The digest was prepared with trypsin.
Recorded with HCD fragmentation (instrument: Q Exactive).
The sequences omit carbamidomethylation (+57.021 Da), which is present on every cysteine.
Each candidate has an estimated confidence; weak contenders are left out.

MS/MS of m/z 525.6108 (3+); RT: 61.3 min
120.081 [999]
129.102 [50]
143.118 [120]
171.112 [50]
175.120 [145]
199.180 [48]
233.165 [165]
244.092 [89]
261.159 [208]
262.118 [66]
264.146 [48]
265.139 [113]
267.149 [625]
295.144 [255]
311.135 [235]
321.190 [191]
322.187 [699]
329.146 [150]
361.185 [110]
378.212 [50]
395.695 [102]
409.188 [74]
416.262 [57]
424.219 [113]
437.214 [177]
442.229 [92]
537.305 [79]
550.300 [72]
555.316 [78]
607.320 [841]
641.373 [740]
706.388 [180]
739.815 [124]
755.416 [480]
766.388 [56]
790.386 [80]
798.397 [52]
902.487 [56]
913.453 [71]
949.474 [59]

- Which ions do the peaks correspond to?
  175.12 y(1) +R
322.19 y(2) +F
437.21 y(3) +D
550.30 y(4) +I
607.32 y(5) +G
706.39 y(6) +V
949.47 y(9) +N(deam)GA
329.15 b(3) +EAQ
442.23 b(4) +I
555.32 b(5) +L
798.40 b(8) +AN(deam)G
311.14 b(3)-H2O
424.22 b(4)-H2O
537.31 b(5)-H2O
143.12 int AV-CO
171.11 int AV
244.09 int AN(deam)G
120.08 F immonium

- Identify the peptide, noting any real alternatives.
  EAQILAN(deam)GAVGIDFR [probable]

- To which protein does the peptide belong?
  Zasp-like motif domain-containing protein (PSYICH_LOCUS12608, A0A9P0GDG0), residues 28 to 42.